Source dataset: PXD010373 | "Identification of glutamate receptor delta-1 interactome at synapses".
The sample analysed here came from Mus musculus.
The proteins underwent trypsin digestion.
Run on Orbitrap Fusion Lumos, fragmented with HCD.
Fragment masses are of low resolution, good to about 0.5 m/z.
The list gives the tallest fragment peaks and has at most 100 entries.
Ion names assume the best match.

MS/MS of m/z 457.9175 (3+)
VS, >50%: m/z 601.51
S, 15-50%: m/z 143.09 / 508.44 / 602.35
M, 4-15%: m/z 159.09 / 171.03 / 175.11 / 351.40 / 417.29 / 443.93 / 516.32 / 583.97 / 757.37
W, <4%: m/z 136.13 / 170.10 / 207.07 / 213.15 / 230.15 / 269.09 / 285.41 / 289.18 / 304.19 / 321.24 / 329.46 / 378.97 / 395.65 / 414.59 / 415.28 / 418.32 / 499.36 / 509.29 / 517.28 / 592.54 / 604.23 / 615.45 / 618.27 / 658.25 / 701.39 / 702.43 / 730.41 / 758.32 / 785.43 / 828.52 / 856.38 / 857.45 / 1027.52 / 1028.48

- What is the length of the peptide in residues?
  Residue count: 11.

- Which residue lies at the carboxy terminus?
  That is arginine (R).

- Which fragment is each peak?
  143.09: a2 | 159.09: immonium W | 171.03: b2 | 175.11: y1 | 304.19: y2 | 417.29: y3 | 418.32: y3 M+1 | 443.93: y7++ | 508.44: y8++ | 516.32: y4 | 517.28: y4 M+1 | 592.54: y9-H2O++ | 601.51: y9++ | 730.41: y6 | 757.37: b6 | 758.32: b6 M+1 | 856.38: b7 | 857.45: b7 M+1

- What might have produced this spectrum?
  GLWERDVVLER, probability 99%

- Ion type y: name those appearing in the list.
  y1, y2, y3, y4, y6, y7, y8 and y9.

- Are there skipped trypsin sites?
  It contains 1, located after R5.

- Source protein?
  AMP deaminase 2 (Ampd2, Q9DBT5), residues 153 to 163.